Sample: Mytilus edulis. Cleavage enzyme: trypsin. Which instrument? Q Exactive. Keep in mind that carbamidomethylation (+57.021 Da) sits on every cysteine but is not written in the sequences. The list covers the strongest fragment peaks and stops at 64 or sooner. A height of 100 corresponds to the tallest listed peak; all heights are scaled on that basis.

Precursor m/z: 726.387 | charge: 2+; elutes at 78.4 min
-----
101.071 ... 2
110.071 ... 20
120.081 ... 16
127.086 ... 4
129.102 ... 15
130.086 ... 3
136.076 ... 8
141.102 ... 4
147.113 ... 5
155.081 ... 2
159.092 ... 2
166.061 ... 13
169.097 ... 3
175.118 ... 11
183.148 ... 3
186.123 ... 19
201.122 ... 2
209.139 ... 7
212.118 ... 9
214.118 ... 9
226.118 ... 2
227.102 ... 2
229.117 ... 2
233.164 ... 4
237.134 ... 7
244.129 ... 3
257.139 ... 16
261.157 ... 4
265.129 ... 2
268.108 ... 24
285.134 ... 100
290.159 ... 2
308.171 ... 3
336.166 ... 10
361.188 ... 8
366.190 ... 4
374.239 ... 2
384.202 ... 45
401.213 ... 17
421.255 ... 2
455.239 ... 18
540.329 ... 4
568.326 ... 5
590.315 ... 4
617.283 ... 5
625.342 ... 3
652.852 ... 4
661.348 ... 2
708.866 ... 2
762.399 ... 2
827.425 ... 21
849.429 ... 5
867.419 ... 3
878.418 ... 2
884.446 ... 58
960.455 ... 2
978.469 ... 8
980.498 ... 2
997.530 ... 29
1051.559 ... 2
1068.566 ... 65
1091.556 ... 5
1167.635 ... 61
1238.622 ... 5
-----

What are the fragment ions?
175.118 → y1
401.213 → y3
617.283 → y5
827.425 → y7
884.446 → y8
997.530 → y9
1068.566 → y10
1167.635 → y11
652.852 → y12++
285.134 → b2
384.202 → b3
455.239 → b4
568.326 → b5
625.342 → b6
1051.559 → b10
867.419 → y8-NH3
980.498 → y9-NH3
366.190 → b3-H2O
257.139 → a2
540.329 → a5
127.086 → int. GP-CO
155.081 → int. GP
201.122 → int. IS
209.139 → int. HV-CO
227.102 → int. EP
237.134 → int. HV
308.171 → int. HVA
421.255 → int. HVAI
110.071 → H immonium
120.081 → F immonium

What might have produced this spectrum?
FHVAIGPISEPER
Certainty: 0.99

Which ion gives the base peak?
What appears at m/z 285.134 is b2, namely the first 2 residues (FH), charge 1+.

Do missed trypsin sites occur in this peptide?
None were missed.

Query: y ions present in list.
y1, y3, y5, y7, y8, y9, y10, y11 and y12.